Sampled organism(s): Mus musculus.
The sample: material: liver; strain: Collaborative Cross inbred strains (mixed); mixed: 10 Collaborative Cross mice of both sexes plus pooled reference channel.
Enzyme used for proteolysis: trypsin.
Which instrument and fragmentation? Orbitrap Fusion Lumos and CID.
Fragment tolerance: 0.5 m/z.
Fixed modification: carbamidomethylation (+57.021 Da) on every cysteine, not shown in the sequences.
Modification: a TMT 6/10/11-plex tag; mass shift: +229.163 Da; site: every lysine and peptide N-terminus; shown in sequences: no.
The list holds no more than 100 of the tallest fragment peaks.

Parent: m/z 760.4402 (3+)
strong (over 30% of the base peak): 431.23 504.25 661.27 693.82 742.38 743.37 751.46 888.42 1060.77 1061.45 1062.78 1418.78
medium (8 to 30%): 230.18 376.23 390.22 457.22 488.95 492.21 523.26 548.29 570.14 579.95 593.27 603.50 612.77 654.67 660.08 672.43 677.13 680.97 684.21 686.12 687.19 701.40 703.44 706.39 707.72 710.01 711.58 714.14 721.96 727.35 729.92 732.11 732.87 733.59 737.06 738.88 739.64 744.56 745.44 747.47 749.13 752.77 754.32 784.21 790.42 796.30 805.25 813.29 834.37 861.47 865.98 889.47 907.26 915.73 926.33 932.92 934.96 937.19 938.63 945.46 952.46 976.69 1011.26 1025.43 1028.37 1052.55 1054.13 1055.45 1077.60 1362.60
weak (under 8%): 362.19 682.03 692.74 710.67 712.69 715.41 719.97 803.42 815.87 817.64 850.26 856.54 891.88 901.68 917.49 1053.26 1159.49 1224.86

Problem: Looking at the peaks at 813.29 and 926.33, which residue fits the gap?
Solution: Gap: 113.04 | Match: leucine or isoleucine (L/I) | Residue mass: 113.08

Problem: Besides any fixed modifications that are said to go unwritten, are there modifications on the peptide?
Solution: Modifications to report: none.

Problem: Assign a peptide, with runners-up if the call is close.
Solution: CNPLVLEFTDAGKK
Assignment confidence: 99%

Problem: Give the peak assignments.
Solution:
ion	m/z
y4^2+	431.23
b10	1418.78
y12^2+	888.42
b2	504.25
b4	714.14
b5	813.29
y2	733.59
b13^2+	952.46
b7	1055.45
y13^2+	945.46
y7^2+	612.77
y1	376.23
y4	861.47
y5^2+	488.95
y6	1077.60
y5	976.69
b6	926.33
b1	390.22
y3	790.42
b5-17	796.30
b10^2+	710.01
y2-18	715.41
a1	362.19
y7	1224.86

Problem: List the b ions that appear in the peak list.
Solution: b1, b2, b4, b5, b6, b7, b10 and b13.

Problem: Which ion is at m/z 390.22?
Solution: It is b1 at m/z 390.22: the first residue (C), charge 1+.

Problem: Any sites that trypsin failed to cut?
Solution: 1 found, after K13.